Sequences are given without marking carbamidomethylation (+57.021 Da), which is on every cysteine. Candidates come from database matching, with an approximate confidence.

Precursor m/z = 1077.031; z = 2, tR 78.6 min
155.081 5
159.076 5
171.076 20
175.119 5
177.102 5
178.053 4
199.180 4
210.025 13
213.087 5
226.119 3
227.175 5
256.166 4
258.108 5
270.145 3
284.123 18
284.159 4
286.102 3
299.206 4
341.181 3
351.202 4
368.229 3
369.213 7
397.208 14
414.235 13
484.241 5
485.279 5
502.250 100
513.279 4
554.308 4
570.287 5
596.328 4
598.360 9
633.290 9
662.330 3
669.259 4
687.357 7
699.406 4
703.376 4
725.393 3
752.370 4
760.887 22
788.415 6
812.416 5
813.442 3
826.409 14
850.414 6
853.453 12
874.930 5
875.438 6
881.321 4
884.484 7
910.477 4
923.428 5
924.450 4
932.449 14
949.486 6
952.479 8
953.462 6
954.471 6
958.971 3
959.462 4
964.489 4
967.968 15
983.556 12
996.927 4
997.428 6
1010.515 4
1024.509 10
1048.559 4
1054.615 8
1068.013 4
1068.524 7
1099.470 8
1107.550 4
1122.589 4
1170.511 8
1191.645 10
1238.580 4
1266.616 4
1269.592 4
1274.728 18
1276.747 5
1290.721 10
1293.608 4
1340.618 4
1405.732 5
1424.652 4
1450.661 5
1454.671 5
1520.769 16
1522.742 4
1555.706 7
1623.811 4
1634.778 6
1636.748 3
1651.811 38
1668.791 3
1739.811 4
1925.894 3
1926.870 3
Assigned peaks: {"y5": 502.250, "b16": 1651.811, "b15²⁺": 760.887, "internal PN[Deamidated]A": 284.123, "b15": 1520.769, "b19²⁺": 967.968, "b18²⁺": 932.449, "b4-NH3": 397.208, "b16²⁺": 826.409, "b4": 414.235, "b10": 983.556, "b12": 1191.645, "b13": 1290.721, "b20²⁺": 1024.509, "y6": 633.290, "b6": 598.360, "y11": 1170.511, "y10": 1099.470, "parent-NH3²⁺": 1068.524, "y15": 1555.706, "b9": 884.484, "b17²⁺ 13C": 875.438, "b16-NH3": 1634.778, "y14": 1454.671, "internal ADA": 258.108, "b5": 485.279, "y5-H2O": 484.241, "b17²⁺": 874.930, "internal PN[Deamidated]": 213.087, "b14": 1405.732, "a16": 1623.811, "b19-NH3²⁺": 959.462, "b12²⁺": 596.328, "y17": 1739.811, "parent-H2O²⁺": 1068.013, "b7": 699.406, "b15-NH3²⁺": 752.370, "b14²⁺": 703.376, "y12": 1269.592, "y13": 1340.618, "b3": 299.206, "b8": 813.442, "y19": 1925.894, "y16": 1668.791, "b19-H2O²⁺": 958.971}
Top candidate: KVADALTNAVAHVDDMPN[Deamidated]ALS, probability 0.99
Chemical formula: C91H149N25O33S
Theoretical neutral mass: 2152.0470 Da
Backbone bonds with an ion: 19 of 20
Protein: Hemoglobin subunit alpha (HBA1, P69905)
Observed mass: 2152.047 Da
Order not shown by the fragments: K1-V2

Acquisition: The sample material stems from Homo sapiens. Experimental condition: material: lung tissue; clinical group: adjacent non-malignant lung tissue; method: nanoLC-MS/MS, Q Exactive Plus, data-dependent, label-free. Fragmented using HCD.